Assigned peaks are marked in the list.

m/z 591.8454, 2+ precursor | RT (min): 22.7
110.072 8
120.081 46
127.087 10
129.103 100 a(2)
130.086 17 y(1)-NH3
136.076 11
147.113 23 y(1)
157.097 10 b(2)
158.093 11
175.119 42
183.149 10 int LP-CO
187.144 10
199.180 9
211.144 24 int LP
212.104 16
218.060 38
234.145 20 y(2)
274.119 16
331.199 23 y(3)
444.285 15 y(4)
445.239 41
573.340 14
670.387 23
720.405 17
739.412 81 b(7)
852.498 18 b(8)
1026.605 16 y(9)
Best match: GVITRPDLPSK
Est. probability: 99%
Theoretical neutral mass: 1181.6768 Da; Mass error: -0.5 ppm; Explained intensity: 53%; Backbone bonds with an ion: 5 of 10; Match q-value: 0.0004; Organism: Homo sapiens; Precursor neutral mass: 1181.676 Da; Order not shown by the fragments: G1-V2, I3-D7

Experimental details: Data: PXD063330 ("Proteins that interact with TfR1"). The sample material stems from Homo sapiens. Sample conditions: material: cell lysate immunoprecipitate; genotype: stable Flag-TfR1 expression; treatment: anti-Flag pull-down (bait Flag-TfR1); extract: anti-Flag immunoprecipitation, gel-excised tryptic digest. The proteins were cleaved with trypsin. MS/MS on Q Exactive, fragmentation by HCD.